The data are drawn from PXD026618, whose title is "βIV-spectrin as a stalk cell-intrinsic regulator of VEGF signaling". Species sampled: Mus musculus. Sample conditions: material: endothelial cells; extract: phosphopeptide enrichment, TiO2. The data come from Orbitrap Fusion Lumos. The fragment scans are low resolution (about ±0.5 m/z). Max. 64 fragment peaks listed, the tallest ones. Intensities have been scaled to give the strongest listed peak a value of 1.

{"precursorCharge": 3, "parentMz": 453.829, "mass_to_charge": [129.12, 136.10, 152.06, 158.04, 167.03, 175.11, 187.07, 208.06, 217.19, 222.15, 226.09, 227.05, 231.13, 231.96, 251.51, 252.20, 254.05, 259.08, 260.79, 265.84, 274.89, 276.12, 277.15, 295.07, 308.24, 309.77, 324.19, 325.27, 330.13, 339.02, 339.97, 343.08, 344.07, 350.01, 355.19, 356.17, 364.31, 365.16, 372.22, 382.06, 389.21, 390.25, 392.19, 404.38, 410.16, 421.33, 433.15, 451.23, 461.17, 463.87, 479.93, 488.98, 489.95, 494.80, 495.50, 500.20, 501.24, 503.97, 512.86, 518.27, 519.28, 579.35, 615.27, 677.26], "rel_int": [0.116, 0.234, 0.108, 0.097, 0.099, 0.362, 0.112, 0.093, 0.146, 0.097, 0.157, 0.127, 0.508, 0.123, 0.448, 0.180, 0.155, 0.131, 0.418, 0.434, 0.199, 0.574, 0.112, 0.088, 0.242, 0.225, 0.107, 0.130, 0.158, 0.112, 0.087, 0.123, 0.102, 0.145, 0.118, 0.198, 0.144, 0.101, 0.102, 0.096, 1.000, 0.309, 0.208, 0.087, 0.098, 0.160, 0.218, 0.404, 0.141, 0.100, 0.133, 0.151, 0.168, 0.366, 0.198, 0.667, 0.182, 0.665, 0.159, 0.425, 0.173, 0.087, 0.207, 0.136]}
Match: S[+79.9663]S[+79.9663]RSS[+79.9663]PELTR - doubtful, 35%; S[+79.9663]SRS[+79.9663]S[+79.9663]PELTR - doubtful, 30%; SS[+79.9663]RS[+79.9663]S[+79.9663]PELTR - doubtful, 30%; S[+79.9663]S[+79.9663]RS[+79.9663]SPELTR - doubtful, 5%
Protein: Serine/arginine repetitive matrix protein 2 (Srrm2, Q8BTI8)
Location: 1646-1655
Organism: Mus musculus
Ions assigned, taking the likeliest candidate: 158.04 y1-NH3 | 175.11 y1 | 259.08 y2-NH3 | 276.12 y2 | 308.24 y5++ | 324.19 b5-H3PO4++ | 372.22 y3-NH3 | 389.21 y3 | 390.25 y3 13C | 518.27 y4 | 519.28 y4 13C | 615.27 y5